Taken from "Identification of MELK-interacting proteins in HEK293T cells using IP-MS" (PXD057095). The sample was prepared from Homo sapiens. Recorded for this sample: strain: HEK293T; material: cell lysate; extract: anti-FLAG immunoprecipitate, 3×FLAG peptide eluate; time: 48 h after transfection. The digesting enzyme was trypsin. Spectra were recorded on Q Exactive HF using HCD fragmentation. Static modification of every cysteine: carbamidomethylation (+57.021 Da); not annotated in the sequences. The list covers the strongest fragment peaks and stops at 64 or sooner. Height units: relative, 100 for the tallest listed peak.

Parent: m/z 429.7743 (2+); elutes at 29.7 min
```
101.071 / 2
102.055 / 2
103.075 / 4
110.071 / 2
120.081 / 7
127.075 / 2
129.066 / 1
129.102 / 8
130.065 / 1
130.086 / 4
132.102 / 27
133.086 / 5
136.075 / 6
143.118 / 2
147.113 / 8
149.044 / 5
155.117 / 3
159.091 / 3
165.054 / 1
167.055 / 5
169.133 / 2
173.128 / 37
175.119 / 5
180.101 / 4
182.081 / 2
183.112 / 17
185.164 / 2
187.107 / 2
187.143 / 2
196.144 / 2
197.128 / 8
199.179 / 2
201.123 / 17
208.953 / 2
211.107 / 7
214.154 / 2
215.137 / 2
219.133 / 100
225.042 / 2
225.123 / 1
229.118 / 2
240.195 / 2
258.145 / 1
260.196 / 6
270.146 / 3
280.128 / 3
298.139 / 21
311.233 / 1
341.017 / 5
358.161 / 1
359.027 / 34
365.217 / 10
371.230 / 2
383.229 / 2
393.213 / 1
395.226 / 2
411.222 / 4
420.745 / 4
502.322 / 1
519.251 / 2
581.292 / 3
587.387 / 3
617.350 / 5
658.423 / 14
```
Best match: TVASVLLR
Confidence: 0.55
Other possibilities: something else (prob. 0.45)
Annotation: 173.128 = a2 | 201.123 = b2 | 183.112 = b2-H2O | 658.423 = y6 | 175.119 = y1 | 587.387 = y5 | 371.230 = int ASVL | 258.145 = int VAS